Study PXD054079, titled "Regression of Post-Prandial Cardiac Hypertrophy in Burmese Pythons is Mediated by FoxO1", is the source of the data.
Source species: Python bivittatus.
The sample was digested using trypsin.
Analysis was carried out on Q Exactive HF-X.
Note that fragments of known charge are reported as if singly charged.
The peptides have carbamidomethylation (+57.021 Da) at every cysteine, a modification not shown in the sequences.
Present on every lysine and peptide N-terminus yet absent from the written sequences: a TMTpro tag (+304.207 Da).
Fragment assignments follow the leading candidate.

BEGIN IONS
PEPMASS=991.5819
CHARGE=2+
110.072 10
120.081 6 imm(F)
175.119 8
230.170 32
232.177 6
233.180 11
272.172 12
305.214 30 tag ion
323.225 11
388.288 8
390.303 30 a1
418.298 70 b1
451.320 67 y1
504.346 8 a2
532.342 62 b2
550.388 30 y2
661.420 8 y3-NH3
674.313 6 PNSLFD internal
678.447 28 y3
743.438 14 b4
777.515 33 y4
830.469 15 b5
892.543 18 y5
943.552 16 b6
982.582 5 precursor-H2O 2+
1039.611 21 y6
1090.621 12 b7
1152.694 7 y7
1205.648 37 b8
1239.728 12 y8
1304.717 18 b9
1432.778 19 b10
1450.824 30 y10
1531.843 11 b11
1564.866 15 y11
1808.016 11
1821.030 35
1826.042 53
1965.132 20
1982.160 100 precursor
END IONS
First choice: INPNSLFDVQVK
Reliability: very strong, 99%
Next best: none close
PTMs: only the fixed ones
Calculated monoisotopic mass: 1981.1494 Da
Bonds covered: 10 of 11
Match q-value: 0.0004
Residues whose order the peaks leave open: P3-N4